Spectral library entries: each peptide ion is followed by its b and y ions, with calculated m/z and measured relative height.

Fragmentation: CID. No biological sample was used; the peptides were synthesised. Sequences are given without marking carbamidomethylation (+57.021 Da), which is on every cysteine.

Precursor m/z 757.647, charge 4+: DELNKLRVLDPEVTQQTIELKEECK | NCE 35
245.077 30 b2
307.143 60 y2
312.488 10 y7+++
357.195 20 b6++
358.161 30 b3
399.559 20 b10+++
403.707 20 y6++
426.552 20 y10+++
435.246 40 b7++
436.186 20 y3
468.229 30 y7++
469.238 20 y11+++
472.204 20 b4
474.924 10 b12+++
484.780 50 b8++
502.920 30 y12+++
524.771 40 y8++
535.943 20 y13+++
541.322 100 b9++
565.229 60 y4
575.295 30 y9++
578.957 20 y14+++
584.316 30 b15+++
598.835 829 b10++
600.299 140 b5
611.308 210 y15+++
627.002 60 b16+++
639.324 60 y10++
647.362 20 b11++
649.651 30 y16+++
660.685 60 b17+++
687.345 80 y17+++
693.324 110 y5
698.379 30 b18+++
703.353 60 y11++
711.883 80 b12++
713.383 100 b6
720.368 140 y18+++
741.394 80 b19+++
761.417 40 b13++
772.402 30 y19+++
779.088 20 b20+++
803.411 100 y13++
806.408 80 y6
810.097 140 y20+++
811.941 60 b14++
821.787 20 b21+++
852.795 90 y21+++
864.801 60 b22+++
867.933 60 y14++
869.484 30 b7
875.970 70 b15++
890.809 170 y22+++
907.815 180 b23+++
916.459 999 y15++
928.504 160 y23+++
935.450 140 y7
940.000 60 b16++
961.159 40 b24+++
968.552 30 b8
971.518 50 y24+++
973.972 170 y16++
990.523 50 b17++
1030.514 70 y17++
1047.066 30 b18++
1048.534 80 y8
1080.049 10 y18++
1081.636 30 b9
1111.587 60 b19++
1149.582 80 y9
1168.129 20 b20++
1196.663 90 b10
1277.641 20 y10
1278.689 10 y21++

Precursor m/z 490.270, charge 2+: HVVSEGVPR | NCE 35
175.119 10 y1
237.135 420 b2
272.172 60 y2
336.203 70 b3
371.240 10 y3
423.235 20 b4
428.262 110 y4
552.278 40 b5
557.304 40 y5
609.299 10 b6
644.336 260 y6
708.367 50 b7
743.405 999 y7
842.473 130 y8

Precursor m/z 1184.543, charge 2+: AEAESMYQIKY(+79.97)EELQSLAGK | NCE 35
388.255 110 y4
401.167 40 b4
475.287 330 y5
488.199 20 b5
603.346 210 y6
619.239 80 b6
673.324 20 y11++
697.789 30 b11++
716.430 320 y7
729.866 20 y12++
762.310 60 b12++
782.303 80 b7
793.895 20 y13++
826.831 150 b13++
845.473 250 y8
875.427 230 y14++
883.373 110 b14++
910.361 230 b8
940.947 140 y15++
947.402 60 b15++
974.515 240 y9
984.463 919 y16++
990.918 200 b16++
1023.445 360 b9
1048.984 120 y17++
1082.979 50 b18++
1084.503 999 y18++
1111.490 50 b19++
1149.024 90 y19++
1151.540 70 b10
1217.545 470 y10
1345.640 669 y11
1394.570 140 b11
1458.724 420 y12
1523.612 250 b12
1586.783 20 y13
1652.655 410 b13
1749.846 260 y14
1765.739 310 b14
1880.886 30 y15
1893.798 300 b15
1967.918 30 y16
1980.830 60 b16

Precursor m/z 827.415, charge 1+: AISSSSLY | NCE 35
272.160 20 b3
295.165 30 y2
359.193 40 b4
382.197 20 y3
446.225 50 b5
469.229 40 y4
533.257 350 b6
556.261 40 y5
643.293 230 y6
646.341 999 b7
756.377 30 y7

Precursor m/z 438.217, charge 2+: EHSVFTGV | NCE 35
175.108 649 y2
267.109 40 b2
276.155 609 y3
354.141 30 b3
373.695 10 y7++
379.677 270 b7++
423.224 270 y4
453.209 130 b4
522.292 20 y5
600.278 739 b5
609.324 30 y6
701.325 999 b6
758.347 809 b7

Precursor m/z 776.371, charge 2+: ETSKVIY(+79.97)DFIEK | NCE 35
276.155 160 y2
318.130 10 b3
389.239 100 y3
446.225 60 b4
504.228 10 y7++
536.308 719 y4
545.293 110 b5
553.762 30 y8++
582.255 20 b9++
617.810 170 y9++
638.797 30 b10++
651.335 220 y5
658.377 150 b6
661.326 280 y10++
703.318 60 b11++
711.849 290 y11++
894.365 659 y6
901.407 50 b7
1007.449 999 y7
1016.434 90 b8
1106.517 899 y8
1163.502 60 b9
1234.612 20 y9
1276.586 70 b10
1321.644 10 y10
1405.629 140 b11

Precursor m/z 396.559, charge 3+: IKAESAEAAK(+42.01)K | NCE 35
147.113 50 y1
157.115 20 b3++
159.113 30 y2++
194.631 30 y3++
230.150 280 y4++
242.186 120 b2
294.671 210 y5++
300.671 250 b6++
313.223 50 b3
317.218 210 y2
330.190 60 y6++
365.193 999 b7++
373.706 140 y7++
388.255 899 y3
400.711 20 b8++
436.230 70 b9++
442.266 80 b4
459.293 849 y4
473.746 300 y9++
521.282 130 b10++
529.298 110 b5
537.793 160 y10++
588.335 320 y5
600.335 270 b6
659.372 10 y6
729.378 150 b7
746.404 10 y7
800.415 20 b8

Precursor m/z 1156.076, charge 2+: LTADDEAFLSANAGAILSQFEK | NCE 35
423.224 70 y3
516.230 30 b5
551.282 50 y4
638.314 290 y5
645.273 20 b6
716.310 50 b7
751.398 340 y6
833.944 20 y16++
863.378 110 b8
864.483 280 y7
898.465 20 y17++
935.520 120 y8
976.462 160 b9
992.541 480 y9
1049.010 20 y20++
1063.578 310 y10
1099.534 40 y21++
1134.531 80 b11
1177.621 390 y11
1248.658 430 y12
1319.611 170 b13
1335.690 999 y13
1376.633 30 b14
1447.670 70 b15
1448.774 480 y14
1560.754 110 b16
1595.843 240 y15
1666.880 80 y16
1673.838 90 b17
1760.870 20 b18
1795.922 30 y17
1888.929 30 b19
1910.949 10 y18

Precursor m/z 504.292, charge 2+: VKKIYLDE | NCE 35
148.060 30 y1
228.171 100 b2
263.087 210 y2
356.266 40 b3
373.252 20 b6++
376.171 60 y3
390.711 20 y6++
430.766 999 b7++
454.758 130 y7++
469.350 190 b4
539.235 130 y4
632.413 110 b5
652.319 60 y5
745.497 250 b6
780.414 559 y6
860.524 180 b7
908.509 60 y7

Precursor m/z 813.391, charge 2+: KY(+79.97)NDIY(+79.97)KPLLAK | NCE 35
331.234 150 y3
372.132 70 b2
444.318 40 y4
456.751 60 y7++
479.161 20 b6++
486.175 90 b3
513.293 10 y8++
541.371 470 y5
543.209 30 b7++
591.735 40 b8++
601.202 240 b4
627.828 40 y10++
648.277 130 b9++
669.466 280 y6
704.819 170 b10++
714.286 390 b5
740.338 609 b11++
749.343 999 y11++
912.495 360 y7
957.315 310 b6
1025.579 230 y8
1085.410 290 b7
1140.606 60 y9
1182.463 30 b8
1254.649 90 y10
1295.547 170 b9
1408.631 160 b10
1479.668 90 b11
1497.679 20 y11

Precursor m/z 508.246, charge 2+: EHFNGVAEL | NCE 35
261.145 170 y2
267.109 20 b2
332.182 290 y3
378.177 70 b7++
414.177 40 b3
431.250 10 y4
442.698 999 b8++
488.271 30 y5
528.220 20 b4
602.314 10 y6
684.310 480 b6
749.383 20 y7
755.347 380 b7
884.390 629 b8
886.442 10 y8

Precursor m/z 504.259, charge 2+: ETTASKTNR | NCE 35
175.119 108 y1
231.098 40 b2
259.656 40 y4++
289.162 95 y2
303.172 95 y5++
332.145 40 b3
338.690 189 y6++
389.214 999 y7++
390.210 607 y3
403.182 67 b4
417.204 13 b8++
439.738 716 y8++
490.214 67 b5
518.305 364 y4
605.337 810 y5
618.309 40 b6
676.374 405 y6
719.357 27 b7
777.421 351 y7
833.400 40 b8

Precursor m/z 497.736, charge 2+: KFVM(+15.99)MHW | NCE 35
205.097 239 y1
276.171 75 b2
342.156 149 y2
375.239 60 b3
395.691 507 b6++
433.688 45 y6++
473.197 119 y3
522.274 45 b4
620.232 283 y4
653.315 179 b5
719.300 418 y5
790.374 760 b6
866.369 999 y6

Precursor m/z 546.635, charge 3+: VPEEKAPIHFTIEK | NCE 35
387.711 235 y6++
490.287 118 y4
492.779 118 y8++
501.274 352 b9++
528.298 176 y9++
574.809 59 b10++
592.345 118 y10++
637.356 294 y5
656.867 235 y11++
681.874 59 b12++
721.388 764 y12++
746.396 470 b13++
769.914 999 y13++
774.414 118 y6
864.483 118 b8
984.551 118 y8